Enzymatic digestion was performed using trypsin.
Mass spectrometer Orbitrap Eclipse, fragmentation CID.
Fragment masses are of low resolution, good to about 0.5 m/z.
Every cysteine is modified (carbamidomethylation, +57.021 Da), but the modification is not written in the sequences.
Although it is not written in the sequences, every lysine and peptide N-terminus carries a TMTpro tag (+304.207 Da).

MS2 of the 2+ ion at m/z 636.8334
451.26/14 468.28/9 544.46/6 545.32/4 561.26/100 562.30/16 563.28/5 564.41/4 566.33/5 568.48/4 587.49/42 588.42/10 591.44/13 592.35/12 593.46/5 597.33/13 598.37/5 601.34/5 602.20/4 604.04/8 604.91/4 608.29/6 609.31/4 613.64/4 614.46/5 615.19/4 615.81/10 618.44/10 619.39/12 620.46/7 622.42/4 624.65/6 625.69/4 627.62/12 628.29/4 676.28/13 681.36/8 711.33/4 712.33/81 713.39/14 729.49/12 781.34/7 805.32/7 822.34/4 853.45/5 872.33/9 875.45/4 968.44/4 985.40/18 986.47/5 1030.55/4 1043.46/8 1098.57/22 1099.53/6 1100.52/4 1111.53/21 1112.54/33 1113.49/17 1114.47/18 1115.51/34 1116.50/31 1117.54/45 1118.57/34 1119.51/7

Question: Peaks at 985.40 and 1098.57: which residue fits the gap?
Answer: Peak-to-peak difference 113.17; matches leucine or isoleucine (L/I), residue mass 113.08.

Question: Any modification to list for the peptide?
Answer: No, none.

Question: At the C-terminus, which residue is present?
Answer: R (arginine).

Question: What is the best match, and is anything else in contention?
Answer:
1) YEDCLIR | very strong, 99%

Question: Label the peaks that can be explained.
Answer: 468.28 = b(1), 561.26 = y(4), 562.30 = y(4) 13C, 597.33 = b(2), 598.37 = b(2) 13C, 627.62 = p-H2O²⁺, 676.28 = y(5), 712.33 = b(3), 713.39 = b(3) 13C, 805.32 = y(6), 872.33 = b(4), 985.40 = b(5), 986.47 = b(5) 13C, 1098.57 = b(6), 1099.53 = b(6) 13C

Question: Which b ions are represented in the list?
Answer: b1, b2, b3, b4, b5 and b6.

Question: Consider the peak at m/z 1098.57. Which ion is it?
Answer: That's b(6) at m/z 1098.57, in other words the first 6 residues (YEDCLI), charge 1+.